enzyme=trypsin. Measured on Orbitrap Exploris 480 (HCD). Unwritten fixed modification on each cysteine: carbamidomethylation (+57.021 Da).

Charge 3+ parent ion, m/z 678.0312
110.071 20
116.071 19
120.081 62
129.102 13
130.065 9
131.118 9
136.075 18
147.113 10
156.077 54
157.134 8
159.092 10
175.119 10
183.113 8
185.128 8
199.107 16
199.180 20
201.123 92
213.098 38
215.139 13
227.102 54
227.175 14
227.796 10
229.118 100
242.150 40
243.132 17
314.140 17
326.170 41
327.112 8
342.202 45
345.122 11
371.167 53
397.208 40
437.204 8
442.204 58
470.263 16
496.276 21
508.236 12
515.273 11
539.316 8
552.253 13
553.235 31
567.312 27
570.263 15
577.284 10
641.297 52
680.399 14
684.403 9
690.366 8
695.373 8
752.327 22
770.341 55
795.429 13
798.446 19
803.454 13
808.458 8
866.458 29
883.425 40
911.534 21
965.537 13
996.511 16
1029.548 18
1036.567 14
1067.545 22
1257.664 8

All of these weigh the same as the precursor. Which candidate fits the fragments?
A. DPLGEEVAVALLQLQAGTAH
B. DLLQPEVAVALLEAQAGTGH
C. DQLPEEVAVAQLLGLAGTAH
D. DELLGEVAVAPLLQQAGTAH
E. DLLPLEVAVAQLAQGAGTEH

B, peptide DLLQPEVAVALLEAQAGTGH.

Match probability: 99%
Interpreted peaks: 156.077 = y1, 213.098 = y2, 371.167 = y4, 442.204 = y5, 570.263 = y6, 641.297 = y7, 770.341 = y8, 883.425 = y9, 996.511 = y10, 1067.545 = y11, 229.118 = b2, 342.202 = b3, 470.263 = b4, 567.312 = b5, 795.429 = b7, 866.458 = b8, 965.537 = b9, 1036.567 = b10, 552.253 = y6-H2O, 553.235 = y6-NH3, 752.327 = y8-H2O, 201.123 = a2, 539.316 = a5, 157.134 = int. AL-CO, 185.128 = int. AL, 199.107 = int. PE-CO, 199.180 = int. LL-CO, 215.139 = int. LE-CO, 227.102 = int. PE, 227.175 = int. LL, 242.150 = int. LQ, 243.132 = int. LE, 326.170 = int. PEV, 397.208 = int. PEVA, 496.276 = int. PEVAV, 110.071 = immonium H